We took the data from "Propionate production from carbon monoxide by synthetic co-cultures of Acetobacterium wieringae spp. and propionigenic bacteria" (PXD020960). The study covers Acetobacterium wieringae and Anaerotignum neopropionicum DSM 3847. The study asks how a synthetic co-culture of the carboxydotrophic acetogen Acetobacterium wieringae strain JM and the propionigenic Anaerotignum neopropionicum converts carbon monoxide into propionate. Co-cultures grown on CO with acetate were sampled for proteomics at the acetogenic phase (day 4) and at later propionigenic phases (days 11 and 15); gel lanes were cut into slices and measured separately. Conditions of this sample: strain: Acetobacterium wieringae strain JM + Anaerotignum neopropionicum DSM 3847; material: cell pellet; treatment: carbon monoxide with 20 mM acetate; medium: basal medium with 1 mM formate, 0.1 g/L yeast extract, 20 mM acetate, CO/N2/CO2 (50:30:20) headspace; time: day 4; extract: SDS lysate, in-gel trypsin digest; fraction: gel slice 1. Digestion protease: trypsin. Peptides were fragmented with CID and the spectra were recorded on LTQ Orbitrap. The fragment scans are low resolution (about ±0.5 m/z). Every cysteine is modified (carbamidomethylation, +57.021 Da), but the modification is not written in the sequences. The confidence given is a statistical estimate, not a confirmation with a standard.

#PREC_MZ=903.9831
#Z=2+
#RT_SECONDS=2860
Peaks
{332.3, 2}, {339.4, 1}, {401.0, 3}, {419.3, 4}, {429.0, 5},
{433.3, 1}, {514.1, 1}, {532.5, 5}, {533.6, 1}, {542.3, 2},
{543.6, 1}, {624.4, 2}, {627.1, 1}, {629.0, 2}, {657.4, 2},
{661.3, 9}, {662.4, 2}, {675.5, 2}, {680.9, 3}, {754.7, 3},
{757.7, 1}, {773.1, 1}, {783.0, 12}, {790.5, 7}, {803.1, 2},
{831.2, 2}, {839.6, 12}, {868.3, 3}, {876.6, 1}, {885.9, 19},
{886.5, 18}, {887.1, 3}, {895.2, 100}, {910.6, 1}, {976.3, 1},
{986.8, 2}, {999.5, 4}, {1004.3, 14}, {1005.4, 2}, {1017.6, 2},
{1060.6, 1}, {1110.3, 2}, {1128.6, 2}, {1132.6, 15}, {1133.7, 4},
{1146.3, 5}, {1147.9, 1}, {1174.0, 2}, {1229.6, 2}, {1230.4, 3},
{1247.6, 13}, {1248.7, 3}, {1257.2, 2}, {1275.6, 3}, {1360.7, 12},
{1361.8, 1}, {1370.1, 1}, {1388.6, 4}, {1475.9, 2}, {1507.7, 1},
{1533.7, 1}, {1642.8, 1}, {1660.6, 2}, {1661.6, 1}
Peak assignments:
y3	332.3
y6	661.3
y7	790.5
y9	1004.3
y10	1132.6
y11	1247.6
y12	1360.7
y12++	680.9
y13++	754.7
y14++	783.0
y15++	839.6
b6	675.5
b9	1017.6
b10	1146.3
b11	1275.6
b12	1388.6
y11-H2O	1229.6
y11-NH3	1230.4
b8-H2O	886.5
b9-H2O	999.5
b10-H2O	1128.6
precursor-H2O++	895.2
y6 isotope	662.4
y9 isotope	1005.4
y10 isotope	1133.7
y11 isotope	1248.7
y12 isotope	1361.8
Peptide candidates:
1. ELGFLDKTIEELSGQK	0.99
Elemental formula: C80H131N19O28
Theoretical neutral mass: 1805.9411 Da
Matched intensity: 75%
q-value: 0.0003
From protein: Carbamoyl phosphate synthase large chain (carB, A0ABY6HHP3)
Species: Acetobacterium wieringae